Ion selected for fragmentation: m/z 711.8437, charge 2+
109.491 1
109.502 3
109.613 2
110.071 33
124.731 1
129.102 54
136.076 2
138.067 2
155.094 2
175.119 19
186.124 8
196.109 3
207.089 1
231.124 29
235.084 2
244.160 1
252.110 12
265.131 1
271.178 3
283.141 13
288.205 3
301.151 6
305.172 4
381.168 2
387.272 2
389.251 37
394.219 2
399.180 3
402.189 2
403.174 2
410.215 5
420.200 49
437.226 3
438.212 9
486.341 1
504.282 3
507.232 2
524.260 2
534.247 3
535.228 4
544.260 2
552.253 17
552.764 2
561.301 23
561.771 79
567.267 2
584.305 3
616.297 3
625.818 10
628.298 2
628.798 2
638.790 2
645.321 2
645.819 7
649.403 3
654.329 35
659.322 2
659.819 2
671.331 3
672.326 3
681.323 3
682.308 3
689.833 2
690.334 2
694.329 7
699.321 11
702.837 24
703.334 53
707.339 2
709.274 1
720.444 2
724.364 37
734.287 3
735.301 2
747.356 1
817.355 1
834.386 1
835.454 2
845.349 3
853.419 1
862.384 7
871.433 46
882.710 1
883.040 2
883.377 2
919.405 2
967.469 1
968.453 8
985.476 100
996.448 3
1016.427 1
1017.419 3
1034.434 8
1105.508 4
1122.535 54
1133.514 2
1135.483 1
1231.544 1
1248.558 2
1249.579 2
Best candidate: DGKHNFYGDTLR - confident, 99%
Modifications: none | Formula: C62H91N19O20 | Theoretical neutral mass: 1421.6688 Da | Intensity explained: 80% | Bonds covered: 11 of 11 | Protein match: F420-non-reducing hydrogenase subunit alpha (vhuA, Q6LWL5) | Protein's organism: Methanococcus maripaludis | Order not shown by the fragments: none
Fragment matches: 110.071 = Imm-H, 136.076 = Imm-Y, 175.119 = y1, 186.124 = internal-GK, 252.110 = internal-HN, 271.178 = y2-NH3, 283.141 = b3-H2O, 288.205 = y2, 301.151 = b3, 389.251 = y3, 399.180 = internal-HNF, 410.215 = a4, 420.200 = b4-H2O, 437.226 = internal-GKHN, 438.212 = b4, 504.282 = y4, 524.260 = a5, 534.247 = b5-H2O, 535.228 = b5-NH3, 552.253 = b5, 552.764 = y9-H2O 2+, 561.301 = y5, 561.771 = y9 2+, 625.818 = y10 2+, 645.321 = y11-H2O 2+, 645.819 = y11-NH3 2+, 654.329 = y11 2+, 671.331 = a6, 699.321 = b6, 702.837 = parent-H2O 2+, 703.334 = parent-NH3 2+, 707.339 = y6-NH3, 724.364 = y6, 834.386 = a7, 853.419 = y7-H2O, 862.384 = b7, 871.433 = y7, 919.405 = b8, 967.469 = y8-H2O, 968.453 = y8-NH3, 985.476 = y8, 1016.427 = b9-H2O, 1034.434 = b9, 1105.508 = y9-NH3, 1122.535 = y9, 1135.483 = b10, 1231.544 = b11-NH3, 1248.558 = b11

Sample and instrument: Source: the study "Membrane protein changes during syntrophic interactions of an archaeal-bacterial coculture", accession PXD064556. Organisms in this study: Nitratidesulfovibrio vulgaris str. Hildenborough and Methanococcus maripaludis S2. Recorded for this sample: treatment: monoculture; material: whole cells; medium: CCMA medium, anaerobic, 37 °C; time: stationary phase. Cleaved with trypsin. Mass spectrometer: Orbitrap Exploris 480. Fragmentation method: HCD.